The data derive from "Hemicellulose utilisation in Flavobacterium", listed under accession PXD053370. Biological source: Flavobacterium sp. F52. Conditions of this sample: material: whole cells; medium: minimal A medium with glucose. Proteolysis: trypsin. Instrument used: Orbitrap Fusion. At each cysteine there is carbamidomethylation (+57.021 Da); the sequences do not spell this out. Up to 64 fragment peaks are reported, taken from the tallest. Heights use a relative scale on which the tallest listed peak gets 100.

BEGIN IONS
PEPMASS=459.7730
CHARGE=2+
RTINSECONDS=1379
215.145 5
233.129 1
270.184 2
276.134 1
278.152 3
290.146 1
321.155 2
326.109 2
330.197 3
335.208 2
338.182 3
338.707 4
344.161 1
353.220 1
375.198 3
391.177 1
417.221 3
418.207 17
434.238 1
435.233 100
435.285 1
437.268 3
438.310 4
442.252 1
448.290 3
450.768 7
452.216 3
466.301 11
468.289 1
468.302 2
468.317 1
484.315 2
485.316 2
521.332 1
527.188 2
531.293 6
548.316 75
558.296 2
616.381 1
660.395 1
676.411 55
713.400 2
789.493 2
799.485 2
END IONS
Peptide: ELKLPYR - very strong, 99%
Bonds covered: 5 of 6; Observed mass: 917.531 Da; Order not shown by the fragments: Y6-R7
Labelled peaks:
m/z 435.233: y3
m/z 548.316: y4
m/z 676.411: y5
m/z 418.207: y3-NH3
m/z 466.301: b4-H2O
m/z 450.768: parent-H2O²⁺
m/z 531.293: y4-NH3
m/z 338.707: y5²⁺
m/z 338.182: y2
m/z 417.221: y3-H2O
m/z 330.197: y5-NH3²⁺
m/z 789.493: y6
m/z 484.315: b4
m/z 321.155: y2-NH3
m/z 353.220: b3-H2O